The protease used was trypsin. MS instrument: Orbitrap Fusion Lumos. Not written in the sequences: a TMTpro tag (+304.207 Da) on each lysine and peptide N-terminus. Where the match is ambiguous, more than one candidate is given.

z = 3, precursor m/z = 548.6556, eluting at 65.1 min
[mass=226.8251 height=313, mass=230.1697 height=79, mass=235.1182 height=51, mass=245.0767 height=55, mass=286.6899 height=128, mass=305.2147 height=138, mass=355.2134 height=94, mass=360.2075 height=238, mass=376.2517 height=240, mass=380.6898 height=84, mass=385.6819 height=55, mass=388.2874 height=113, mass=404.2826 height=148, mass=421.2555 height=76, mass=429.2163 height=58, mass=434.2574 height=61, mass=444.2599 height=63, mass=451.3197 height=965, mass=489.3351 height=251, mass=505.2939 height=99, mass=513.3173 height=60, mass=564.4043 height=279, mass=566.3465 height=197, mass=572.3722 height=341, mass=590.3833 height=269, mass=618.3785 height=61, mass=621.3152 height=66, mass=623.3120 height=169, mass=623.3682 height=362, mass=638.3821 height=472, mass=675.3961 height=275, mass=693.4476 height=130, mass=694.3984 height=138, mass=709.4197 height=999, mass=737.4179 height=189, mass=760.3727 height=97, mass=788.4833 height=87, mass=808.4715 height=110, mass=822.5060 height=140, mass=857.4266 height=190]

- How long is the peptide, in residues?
  Length: 9 residues.

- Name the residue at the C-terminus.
  Lysine [K].

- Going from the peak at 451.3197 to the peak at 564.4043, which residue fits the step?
  The peaks are 113.0846 apart, matching leucine or isoleucine (L/I) with residue mass 113.0841.

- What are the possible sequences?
  AITM[Oxidation]VDELK (confidence 0.99)

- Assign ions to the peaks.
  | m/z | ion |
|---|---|
| 451.3197 | y1 |
| 564.4043 | y2 |
| 693.4476 | y3 |
| 808.4715 | y4 |
| 376.2517 | b1 |
| 489.3351 | b2 |
| 590.3833 | b3 |
| 737.4179 | b4 |
| 572.3722 | b3-18 |
| 709.4197 | a4 |
| 305.2147 | intact tag |
Another precursor seems to contribute: EALGLPHSDVFR (3+), giving y3 421.2555, b2 505.2939, b3 618.3785, y5 623.3120, b4 675.3961, y6 760.3727, b5 788.4833, y7 857.4266